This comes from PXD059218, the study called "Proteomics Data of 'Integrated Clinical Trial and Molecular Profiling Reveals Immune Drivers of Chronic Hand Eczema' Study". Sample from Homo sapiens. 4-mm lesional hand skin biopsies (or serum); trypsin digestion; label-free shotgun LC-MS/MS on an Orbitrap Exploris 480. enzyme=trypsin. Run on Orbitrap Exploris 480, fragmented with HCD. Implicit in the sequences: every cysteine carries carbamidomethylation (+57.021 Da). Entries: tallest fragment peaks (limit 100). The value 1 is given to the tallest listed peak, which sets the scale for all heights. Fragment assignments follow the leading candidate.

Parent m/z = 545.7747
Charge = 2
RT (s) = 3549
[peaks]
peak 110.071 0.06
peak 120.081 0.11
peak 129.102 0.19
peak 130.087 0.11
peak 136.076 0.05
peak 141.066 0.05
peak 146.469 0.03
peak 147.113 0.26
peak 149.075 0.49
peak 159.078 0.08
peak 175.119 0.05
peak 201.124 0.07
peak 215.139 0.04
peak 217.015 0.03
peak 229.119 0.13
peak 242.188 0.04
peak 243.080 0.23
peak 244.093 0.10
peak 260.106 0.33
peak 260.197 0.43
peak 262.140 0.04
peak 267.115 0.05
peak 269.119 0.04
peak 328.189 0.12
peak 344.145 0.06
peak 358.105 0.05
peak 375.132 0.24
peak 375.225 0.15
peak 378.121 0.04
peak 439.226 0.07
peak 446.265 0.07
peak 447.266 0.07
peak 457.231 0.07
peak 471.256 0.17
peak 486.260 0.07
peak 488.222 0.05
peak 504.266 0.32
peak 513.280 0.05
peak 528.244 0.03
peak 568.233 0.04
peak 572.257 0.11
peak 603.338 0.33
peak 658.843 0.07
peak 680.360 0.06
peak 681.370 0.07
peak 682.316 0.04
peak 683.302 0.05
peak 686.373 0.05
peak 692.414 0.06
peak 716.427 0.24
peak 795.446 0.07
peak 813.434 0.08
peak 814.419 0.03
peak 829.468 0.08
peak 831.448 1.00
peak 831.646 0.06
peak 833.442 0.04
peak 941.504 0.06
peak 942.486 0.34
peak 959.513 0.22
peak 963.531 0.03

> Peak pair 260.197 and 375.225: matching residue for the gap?
The gap amounts to 115.028; the matching residue is aspartate (D) at residue mass 115.027.

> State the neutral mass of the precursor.
The value is 1089.535 Da, the product of (m/z − 1.00728) and 2.

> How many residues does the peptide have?
The peptide has 9 residues.

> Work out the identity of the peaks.
147.113 -> y1 | 260.197 -> y2 | 375.225 -> y3 | 504.266 -> y4 | 603.338 -> y5 | 716.427 -> y6 | 831.448 -> y7 | 959.513 -> y8 | 260.106 -> b2 | 375.132 -> b3 | 488.222 -> b4 | 129.102 -> y1-H2O | 130.087 -> y1-NH3 | 242.188 -> y2-H2O | 486.260 -> y4-H2O | 813.434 -> y7-H2O | 814.419 -> y7-NH3 | 941.504 -> y8-H2O | 942.486 -> y8-NH3 | 471.256 -> y8-H2O(2+) | 243.080 -> b2-NH3 | 358.105 -> b3-NH3 | 201.124 -> DL-CO internal | 229.119 -> DL internal | 244.093 -> QD internal | 328.189 -> DLV internal | 344.145 -> VED internal | 457.231 -> DLVE internal

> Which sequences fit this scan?
MQDLVEDLK (prob. 99%)

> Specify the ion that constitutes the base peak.
m/z 831.448 is y7: the last 7 residues (DLVEDLK), charge 1+.